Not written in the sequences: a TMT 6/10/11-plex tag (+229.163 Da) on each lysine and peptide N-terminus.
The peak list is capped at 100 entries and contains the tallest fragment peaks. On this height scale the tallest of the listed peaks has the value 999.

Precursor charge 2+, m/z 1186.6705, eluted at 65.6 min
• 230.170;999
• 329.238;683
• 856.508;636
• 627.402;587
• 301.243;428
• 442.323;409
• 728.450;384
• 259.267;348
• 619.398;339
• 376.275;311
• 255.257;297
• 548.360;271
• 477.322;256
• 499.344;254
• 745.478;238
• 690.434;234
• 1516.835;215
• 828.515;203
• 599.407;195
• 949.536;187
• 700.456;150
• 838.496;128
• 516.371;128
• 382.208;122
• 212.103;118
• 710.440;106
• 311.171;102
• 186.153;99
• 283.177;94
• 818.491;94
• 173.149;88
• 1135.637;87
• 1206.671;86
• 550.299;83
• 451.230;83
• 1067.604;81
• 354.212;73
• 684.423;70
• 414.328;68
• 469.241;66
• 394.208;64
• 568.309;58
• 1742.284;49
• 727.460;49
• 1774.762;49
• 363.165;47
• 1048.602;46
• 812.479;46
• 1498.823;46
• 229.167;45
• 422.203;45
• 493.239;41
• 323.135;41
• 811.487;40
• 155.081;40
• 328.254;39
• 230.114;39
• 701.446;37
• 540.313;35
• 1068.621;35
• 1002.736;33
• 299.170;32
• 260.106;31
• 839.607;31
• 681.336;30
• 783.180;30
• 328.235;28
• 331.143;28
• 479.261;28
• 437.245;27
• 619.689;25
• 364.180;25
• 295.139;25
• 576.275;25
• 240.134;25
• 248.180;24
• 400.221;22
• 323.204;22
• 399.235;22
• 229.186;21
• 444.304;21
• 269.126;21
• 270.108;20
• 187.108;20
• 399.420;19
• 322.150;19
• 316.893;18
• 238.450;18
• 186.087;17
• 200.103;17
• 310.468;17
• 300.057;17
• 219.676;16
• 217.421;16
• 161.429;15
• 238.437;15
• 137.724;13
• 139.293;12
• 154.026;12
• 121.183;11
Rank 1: VLGQTQPGGVASVMQAAATK
How sure: 99%
Chemical formula: C97[13C]8H180N26[15N]2O31S
Calculated monoisotopic mass: 2371.3299 Da
Precursor mass error: -1.5 ppm
Intensity explained: 73%
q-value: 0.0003
From protein: SMP domain-containing protein (KIW84_065611, A0A9D4WDI4)
Species: Pisum sativum
Observed mass: 2371.326 Da
Order not fixed by the main ion series: P7-G9
Identified fragments:
ion	m/z
int. PG	155.081
int. GQ	186.087
int. SV	187.108
int. QA	200.103
int. PGG	212.103
int. QT	230.114
tag ion	230.170
int. MQ	260.106
int. LGQ	299.170
a1	301.243
int. PGGV	311.171
b1	329.238
int. MQA	331.143
y1	376.275
int. PGGVA	382.208
int. LGQT	400.221
a2	414.328
b2	442.323
int. PGGVAS	469.241
y2	477.322
b3	499.344
y3	548.360
a4	599.407
y4	619.398
b4	627.402
y5	690.434
a5	700.456
b5-H2O	710.440
b5	728.450
y6	818.491
a6	828.515
b6-H2O	838.496
b6	856.508
y7	949.536
y8	1048.602
b9	1067.604
y9	1135.637
y10	1206.671
y14-H2O	1498.823
y14	1516.835

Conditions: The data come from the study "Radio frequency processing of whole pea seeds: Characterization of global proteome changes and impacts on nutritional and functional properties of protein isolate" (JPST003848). Source species: Lathyrus oleraceus subsp. oleraceus. Yellow pea seeds were treated with radio frequency processing and the protein isolate was analysed by TMT-labelled global proteomics. Runs are fractions of two TMT plexes; the mixed conditions are labelled within each run. Experimental condition: material: seed protein isolate. Proteolysis: trypsin. Tandem mass spectra were obtained on Q Exactive.